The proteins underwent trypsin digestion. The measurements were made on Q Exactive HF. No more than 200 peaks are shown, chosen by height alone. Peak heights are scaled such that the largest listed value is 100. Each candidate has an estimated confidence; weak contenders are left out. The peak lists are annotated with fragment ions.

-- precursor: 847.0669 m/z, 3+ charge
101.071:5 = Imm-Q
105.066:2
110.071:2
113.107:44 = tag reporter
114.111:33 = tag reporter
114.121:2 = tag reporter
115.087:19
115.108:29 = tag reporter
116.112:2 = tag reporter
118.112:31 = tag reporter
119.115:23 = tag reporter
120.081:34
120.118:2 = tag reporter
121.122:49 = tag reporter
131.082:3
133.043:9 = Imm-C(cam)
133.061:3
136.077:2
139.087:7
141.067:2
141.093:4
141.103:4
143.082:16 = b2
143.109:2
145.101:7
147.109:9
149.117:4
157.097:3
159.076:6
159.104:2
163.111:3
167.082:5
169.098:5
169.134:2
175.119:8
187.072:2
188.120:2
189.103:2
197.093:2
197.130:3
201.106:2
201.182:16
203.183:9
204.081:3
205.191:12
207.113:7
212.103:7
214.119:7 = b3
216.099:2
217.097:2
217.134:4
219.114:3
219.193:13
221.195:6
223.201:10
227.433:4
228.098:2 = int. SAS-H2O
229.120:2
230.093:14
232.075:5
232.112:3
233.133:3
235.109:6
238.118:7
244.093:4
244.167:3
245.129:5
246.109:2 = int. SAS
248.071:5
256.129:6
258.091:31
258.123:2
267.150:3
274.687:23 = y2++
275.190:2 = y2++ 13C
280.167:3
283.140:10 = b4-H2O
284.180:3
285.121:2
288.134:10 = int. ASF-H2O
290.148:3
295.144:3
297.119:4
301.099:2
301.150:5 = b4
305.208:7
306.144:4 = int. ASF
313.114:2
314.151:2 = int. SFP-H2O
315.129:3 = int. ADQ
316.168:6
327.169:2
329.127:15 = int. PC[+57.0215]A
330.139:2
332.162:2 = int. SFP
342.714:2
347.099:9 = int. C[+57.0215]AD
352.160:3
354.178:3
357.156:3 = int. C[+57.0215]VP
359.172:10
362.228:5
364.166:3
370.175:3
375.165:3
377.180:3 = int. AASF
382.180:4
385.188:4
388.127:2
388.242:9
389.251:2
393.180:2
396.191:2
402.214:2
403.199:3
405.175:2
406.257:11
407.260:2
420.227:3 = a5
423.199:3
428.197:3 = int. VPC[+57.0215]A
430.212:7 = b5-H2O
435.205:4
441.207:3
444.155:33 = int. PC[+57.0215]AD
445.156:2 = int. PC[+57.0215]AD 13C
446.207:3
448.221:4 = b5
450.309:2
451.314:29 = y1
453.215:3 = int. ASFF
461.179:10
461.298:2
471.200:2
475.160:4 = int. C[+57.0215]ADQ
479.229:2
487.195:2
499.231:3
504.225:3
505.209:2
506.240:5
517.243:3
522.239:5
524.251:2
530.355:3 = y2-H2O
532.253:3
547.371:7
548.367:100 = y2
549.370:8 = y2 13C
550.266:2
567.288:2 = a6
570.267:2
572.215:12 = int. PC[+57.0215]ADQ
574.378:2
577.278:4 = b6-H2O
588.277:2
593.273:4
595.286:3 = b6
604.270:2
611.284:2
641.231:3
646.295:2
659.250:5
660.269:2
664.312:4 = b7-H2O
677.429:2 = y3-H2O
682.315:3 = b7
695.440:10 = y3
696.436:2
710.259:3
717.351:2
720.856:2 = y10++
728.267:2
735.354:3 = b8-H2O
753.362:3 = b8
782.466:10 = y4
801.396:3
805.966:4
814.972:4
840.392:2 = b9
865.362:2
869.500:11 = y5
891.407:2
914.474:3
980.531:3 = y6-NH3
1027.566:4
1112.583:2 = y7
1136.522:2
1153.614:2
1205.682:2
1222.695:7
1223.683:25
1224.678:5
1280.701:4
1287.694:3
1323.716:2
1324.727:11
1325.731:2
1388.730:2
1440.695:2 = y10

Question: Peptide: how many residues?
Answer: Length: 21 residues.

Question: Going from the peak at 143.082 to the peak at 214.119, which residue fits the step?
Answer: Observed difference: 71.037. Matching residue: alanine (A). Residue mass: 71.037.

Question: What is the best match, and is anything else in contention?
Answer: AAASFFSASC[+57.0215]VPC[+57.0215]ADQSSFPK[+304.2054]
Confidence: confident

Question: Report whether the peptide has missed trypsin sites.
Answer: No missed cleavages.

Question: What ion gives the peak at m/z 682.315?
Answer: m/z 682.315 corresponds to b7, i.e. the first 7 residues (AAASFFS), charge 1+.

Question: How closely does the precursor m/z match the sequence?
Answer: The m/z calculates to 847.0681, so the error is -1.5 ppm.